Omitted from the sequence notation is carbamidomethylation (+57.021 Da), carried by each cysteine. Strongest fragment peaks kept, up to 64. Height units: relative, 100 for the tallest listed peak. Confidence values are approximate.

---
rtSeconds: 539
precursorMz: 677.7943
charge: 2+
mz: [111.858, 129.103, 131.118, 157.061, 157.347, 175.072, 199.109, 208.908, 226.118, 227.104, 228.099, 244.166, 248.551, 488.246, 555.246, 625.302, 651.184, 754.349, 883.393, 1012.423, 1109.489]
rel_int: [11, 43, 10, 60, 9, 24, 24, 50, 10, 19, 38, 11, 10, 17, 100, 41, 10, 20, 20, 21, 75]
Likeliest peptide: SSAPEEEHESPR
ID confidence: 99%
Other contenders: n/a
PTMs: none | Precursor mass error: -4.2 ppm | Matched intensity: 74% | Bonds covered: 7 of 11 | Source protein: Utrophin (UTRN, A0ABI7X2K6) | Observed mass: 1353.574 Da | Order not fixed by the main ion series: E9-R12
Labelled peaks: 488.246 y4, 625.302 y5, 754.349 y6, 883.393 y7, 1012.423 y8, 1109.489 y9, 555.246 y9 2+, 175.072 b2, 157.061 b2-H2O, 228.099 b3-H2O, 199.109 internal PE-CO, 227.104 internal PE

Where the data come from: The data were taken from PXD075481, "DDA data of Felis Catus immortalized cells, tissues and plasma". Taxon: Felis catus. Experimental condition: material: brain tissue; health: healthy. Digest: trypsin. The instrument was Q Exactive HF, and the fragmentation method was HCD.